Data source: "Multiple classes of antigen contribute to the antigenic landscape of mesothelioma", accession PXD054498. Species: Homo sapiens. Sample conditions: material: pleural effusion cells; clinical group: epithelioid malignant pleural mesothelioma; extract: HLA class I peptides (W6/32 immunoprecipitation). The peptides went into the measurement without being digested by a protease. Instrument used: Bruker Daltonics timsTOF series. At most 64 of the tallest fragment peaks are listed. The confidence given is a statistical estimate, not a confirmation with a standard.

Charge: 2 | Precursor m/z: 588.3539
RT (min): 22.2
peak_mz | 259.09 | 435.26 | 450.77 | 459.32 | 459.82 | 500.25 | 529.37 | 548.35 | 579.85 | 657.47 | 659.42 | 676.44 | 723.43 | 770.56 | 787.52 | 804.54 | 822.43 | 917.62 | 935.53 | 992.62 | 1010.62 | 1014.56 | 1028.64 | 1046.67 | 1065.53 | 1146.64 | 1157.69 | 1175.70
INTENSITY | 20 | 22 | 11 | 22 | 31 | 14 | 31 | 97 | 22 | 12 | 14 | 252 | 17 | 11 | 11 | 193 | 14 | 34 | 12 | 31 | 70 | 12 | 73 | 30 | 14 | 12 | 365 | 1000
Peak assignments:
mz,ion
435.26,y3 +IRF
548.35,y4 +I
676.44,y5 +K
804.54,y6 +K
917.62,y7 +I
459.32,y7++
1046.67,y8 +E
259.09,b2 +EE
1010.62,b8
659.42,y5-NH3
787.52,y6-NH3
1028.64,y8-H2O
723.43,b6-H2O
992.62,b8-H2O
579.85,parent-NH3++
1175.70,parent
Putative peptide: EEIKKIIRF [secure]
PTMs: none | Elemental formula: C55H94N14O14 | Monoisotopic mass: 1174.7074 Da | Error: -12.0 ppm | Explained intensity: 78% | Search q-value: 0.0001 | Source protein: Sulfotransferase 1B1 (SULT1B1, O43704) | Precursor neutral mass: 1174.693 Da